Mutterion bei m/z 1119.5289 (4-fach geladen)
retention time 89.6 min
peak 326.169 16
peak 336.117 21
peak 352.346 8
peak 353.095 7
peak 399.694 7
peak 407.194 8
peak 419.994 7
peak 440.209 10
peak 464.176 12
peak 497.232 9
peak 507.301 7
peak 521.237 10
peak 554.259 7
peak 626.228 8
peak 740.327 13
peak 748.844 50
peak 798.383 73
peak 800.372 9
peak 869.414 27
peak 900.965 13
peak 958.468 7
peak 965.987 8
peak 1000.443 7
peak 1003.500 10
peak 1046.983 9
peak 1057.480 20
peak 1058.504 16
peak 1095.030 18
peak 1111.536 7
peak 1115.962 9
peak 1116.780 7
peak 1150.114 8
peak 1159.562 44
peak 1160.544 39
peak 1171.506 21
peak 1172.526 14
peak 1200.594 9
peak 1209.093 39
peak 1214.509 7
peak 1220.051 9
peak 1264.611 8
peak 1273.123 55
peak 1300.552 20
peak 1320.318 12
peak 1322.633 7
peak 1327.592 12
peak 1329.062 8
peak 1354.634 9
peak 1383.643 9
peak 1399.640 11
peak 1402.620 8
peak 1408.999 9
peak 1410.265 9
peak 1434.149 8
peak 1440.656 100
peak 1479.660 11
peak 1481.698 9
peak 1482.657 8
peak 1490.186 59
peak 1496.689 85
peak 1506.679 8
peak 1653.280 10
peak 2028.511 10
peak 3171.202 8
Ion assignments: 407.194 -> y3 +EMK, 554.259 -> y4 +F, 798.383 -> y6 +PF, 399.694 -> y6²⁺, 869.414 -> y7 +A, 1000.443 -> y8 +M, 1057.480 -> y9 +G, 1171.506 -> y10 +N, 1300.552 -> y11 +E, 1399.640 -> y12 +V, 1496.689 -> y13 +P, 748.844 -> y13²⁺, 900.965 -> b15²⁺, 1095.030 -> b19²⁺, 1159.562 -> b20²⁺ +E, 1209.093 -> b21²⁺ +V, 1273.123 -> b22²⁺ +Q, 1354.634 -> b23²⁺ +Y, 1440.656 -> b25²⁺ +GD, 1490.186 -> b26²⁺ +V, 1479.660 -> y13-NH3, 740.327 -> y13-NH3²⁺, 1329.062 -> y24-H2O²⁺, 1200.594 -> b21-NH3²⁺, 1264.611 -> b22-NH3²⁺, 1481.698 -> b26-NH3²⁺, 326.169 -> internal PVE, 336.117 -> internal YGD, 440.209 -> internal PVEN, 464.176 -> internal QYGD, 497.232 -> internal PVENG, 521.237 -> internal PFFE
Plausible peptides: {"LISEIEYRLERSPVDESGDEVQYGDVPVENGMAPFFEMK": "90%"}
Elemental formula: C197H300N48O67S2
Error: -2.7 ppm
Cleavages seen: 17 of 38
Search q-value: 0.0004
From protein: Palladin (PALLD, Q8WX93)
Residues: 968-1006
Organism: Homo sapiens

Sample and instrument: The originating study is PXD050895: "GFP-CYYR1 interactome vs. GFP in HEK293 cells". The sample material stems from Homo sapiens. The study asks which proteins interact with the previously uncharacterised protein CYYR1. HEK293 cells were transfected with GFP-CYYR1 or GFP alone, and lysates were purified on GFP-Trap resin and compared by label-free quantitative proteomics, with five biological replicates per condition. Sample conditions: strain: HEK293; material: cell lysate; extract: GFP-Trap affinity pull-down. Enzyme: trypsin. MS instrument: Q Exactive HF-X | fragmentation: HCD.